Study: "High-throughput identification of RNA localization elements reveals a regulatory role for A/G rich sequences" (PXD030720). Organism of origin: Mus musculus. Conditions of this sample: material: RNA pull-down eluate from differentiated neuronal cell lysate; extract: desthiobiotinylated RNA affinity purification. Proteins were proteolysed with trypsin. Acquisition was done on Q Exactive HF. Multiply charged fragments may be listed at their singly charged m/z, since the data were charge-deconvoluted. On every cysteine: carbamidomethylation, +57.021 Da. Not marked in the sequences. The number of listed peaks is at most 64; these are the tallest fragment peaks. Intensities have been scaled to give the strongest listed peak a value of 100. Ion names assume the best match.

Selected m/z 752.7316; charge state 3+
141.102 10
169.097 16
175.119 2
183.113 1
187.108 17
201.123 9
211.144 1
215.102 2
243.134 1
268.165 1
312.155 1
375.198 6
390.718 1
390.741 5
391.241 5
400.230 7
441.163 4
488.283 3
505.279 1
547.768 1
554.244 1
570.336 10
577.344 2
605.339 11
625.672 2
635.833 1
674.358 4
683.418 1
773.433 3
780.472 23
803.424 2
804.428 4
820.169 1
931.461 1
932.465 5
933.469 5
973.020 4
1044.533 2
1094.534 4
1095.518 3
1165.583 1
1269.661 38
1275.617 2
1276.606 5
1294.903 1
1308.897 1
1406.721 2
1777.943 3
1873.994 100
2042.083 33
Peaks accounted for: y1 +R (175.119) | y4 +PAG (400.230) | y6 +GL (570.336) | y7 +I (683.418) | y8 +P (780.472) | y8(2+) (390.741) | y13 (1269.661) | y14 +H (1406.721) | y19 (1873.994) | y20(2+) +A (973.020) | y21 +P (2042.083) | b2 +DV (215.102) | b3 +P (312.155) | a2 (187.108) | int PA-CO (141.102) | int PA (169.097) | int LS-H2O (183.113) | int LS (201.123) | int PI (211.144) | int VPA (268.165) | int PGLSLH (605.339)
Match: DVPAPGLSLHPSSSMPIGLPAGR (strong, 90%)
Formula: C99H162N28O30S | Error: -0.1 ppm | From protein: Rho guanine nucleotide exchange factor 28 (Arhgef28, P97433) | Taxon: Mus musculus | Neutral mass: 2255.173 Da